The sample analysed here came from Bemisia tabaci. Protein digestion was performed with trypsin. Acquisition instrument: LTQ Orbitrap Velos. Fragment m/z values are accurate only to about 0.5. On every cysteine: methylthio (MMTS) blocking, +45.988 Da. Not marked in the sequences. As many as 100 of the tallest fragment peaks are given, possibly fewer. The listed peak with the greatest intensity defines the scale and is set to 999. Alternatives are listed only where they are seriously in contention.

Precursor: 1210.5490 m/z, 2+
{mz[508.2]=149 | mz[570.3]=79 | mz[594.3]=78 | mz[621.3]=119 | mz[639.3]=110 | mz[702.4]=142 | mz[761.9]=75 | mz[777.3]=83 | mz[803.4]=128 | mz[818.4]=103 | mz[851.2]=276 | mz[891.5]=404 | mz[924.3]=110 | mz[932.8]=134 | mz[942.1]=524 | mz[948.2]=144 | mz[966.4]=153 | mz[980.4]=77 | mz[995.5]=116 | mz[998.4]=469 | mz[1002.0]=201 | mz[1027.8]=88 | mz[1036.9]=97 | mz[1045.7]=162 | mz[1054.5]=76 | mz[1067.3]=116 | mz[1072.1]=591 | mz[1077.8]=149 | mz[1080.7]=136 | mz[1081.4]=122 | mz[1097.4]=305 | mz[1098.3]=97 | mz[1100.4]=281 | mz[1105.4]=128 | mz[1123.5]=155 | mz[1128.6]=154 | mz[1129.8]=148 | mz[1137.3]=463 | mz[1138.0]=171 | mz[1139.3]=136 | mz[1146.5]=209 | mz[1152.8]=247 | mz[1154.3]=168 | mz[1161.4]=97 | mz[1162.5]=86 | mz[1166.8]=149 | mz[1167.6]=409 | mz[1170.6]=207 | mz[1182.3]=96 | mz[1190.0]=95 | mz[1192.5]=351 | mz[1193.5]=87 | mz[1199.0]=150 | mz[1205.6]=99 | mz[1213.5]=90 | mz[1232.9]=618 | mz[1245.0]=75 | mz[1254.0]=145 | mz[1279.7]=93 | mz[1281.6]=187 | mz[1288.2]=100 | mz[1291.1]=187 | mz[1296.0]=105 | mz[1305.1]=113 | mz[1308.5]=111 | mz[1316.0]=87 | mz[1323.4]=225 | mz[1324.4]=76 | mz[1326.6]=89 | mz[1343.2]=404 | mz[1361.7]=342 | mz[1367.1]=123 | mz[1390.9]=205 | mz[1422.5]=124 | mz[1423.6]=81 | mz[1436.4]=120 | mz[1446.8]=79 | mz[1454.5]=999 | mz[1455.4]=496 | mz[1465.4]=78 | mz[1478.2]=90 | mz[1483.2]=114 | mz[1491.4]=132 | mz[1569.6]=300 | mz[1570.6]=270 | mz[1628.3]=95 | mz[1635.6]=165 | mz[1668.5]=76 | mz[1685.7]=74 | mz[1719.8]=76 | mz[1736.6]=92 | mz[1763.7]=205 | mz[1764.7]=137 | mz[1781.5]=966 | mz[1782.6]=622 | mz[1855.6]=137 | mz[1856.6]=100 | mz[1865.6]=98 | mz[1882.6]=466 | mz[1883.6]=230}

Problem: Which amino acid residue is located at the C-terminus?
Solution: K (lysine).

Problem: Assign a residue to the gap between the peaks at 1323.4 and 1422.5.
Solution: The gap amounts to 99.1; the matching residue is valine (V) at residue mass 99.1.

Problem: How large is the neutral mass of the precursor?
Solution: 2419.083 Da, where the mass equals 2 times (m/z − 1.00728).

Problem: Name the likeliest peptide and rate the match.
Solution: GYGFITPDDGGKDVFCHFSAIK (0.90)

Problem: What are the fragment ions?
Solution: 702.4 y6+; 998.4 y8+; 1097.4 y9+; 1454.5 y13+; 1569.6 y14+; 1781.5 y16+; 891.5 y16++; 1882.6 y17+; 942.1 y17++; 1072.1 y19++; 1100.4 y20++; 639.3 b6+; 966.4 b9+; 1323.4 b13+; 1422.5 b14+; 1855.6 b17+; 1137.3 b21++; 980.4 y8-H2O+; 1763.7 y16-H2O+; 1865.6 y17-NH3+; 948.2 b9-H2O+; 851.2 y7+ or b8+; 1098.3 y9+ iso1; 1324.4 b13+ iso1; 1423.6 b14+ iso1; 1455.4 y13+ iso1; 1570.6 y14+ iso1; 1782.6 y16+ iso1; 1856.6 b17+ iso1; 1883.6 y17+ iso1

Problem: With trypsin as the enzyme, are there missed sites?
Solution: The missed-cleavage count is 1, with no cut after K12.